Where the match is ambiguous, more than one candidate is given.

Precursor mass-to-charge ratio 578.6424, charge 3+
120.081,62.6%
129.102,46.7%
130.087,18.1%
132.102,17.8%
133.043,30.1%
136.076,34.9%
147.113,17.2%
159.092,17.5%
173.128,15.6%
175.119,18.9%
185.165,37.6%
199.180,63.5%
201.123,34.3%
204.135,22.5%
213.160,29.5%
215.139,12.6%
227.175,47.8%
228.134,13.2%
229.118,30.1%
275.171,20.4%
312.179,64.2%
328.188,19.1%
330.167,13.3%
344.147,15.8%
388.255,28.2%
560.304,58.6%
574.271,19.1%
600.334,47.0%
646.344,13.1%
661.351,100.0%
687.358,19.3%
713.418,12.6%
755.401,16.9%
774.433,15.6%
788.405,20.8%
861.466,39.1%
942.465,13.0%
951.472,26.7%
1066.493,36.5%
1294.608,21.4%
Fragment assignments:
* 147.113 = y1 +K
* 204.135 = y2 +G
* 275.171 = y3 +A
* 388.255 = y4 +L
* 560.304 = y6 +GD
* 661.351 = y7 +T
* 774.433 = y8 +L
* 861.466 = y9 +S
* 600.334 = b5
* 713.418 = b6 +L
* 129.102 = y1-H2O
* 130.087 = y1-NH3
* 942.465 = b8-H2O
* 330.167 = internal VTE
* 133.043 = imm(C(cam))
Possible peptides:
1. (carb)-KVTEVLC(cam)SLTGDLAGK 55%
Observed mass: 1732.905 Da

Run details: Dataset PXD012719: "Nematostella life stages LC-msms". The sample was prepared from Nematostella vectensis. Digest: trypsin. The instrument in this experiment was Q Exactive. Peaks come from MaxQuant's processed lists, in which most multiply charged fragments are given as 1+.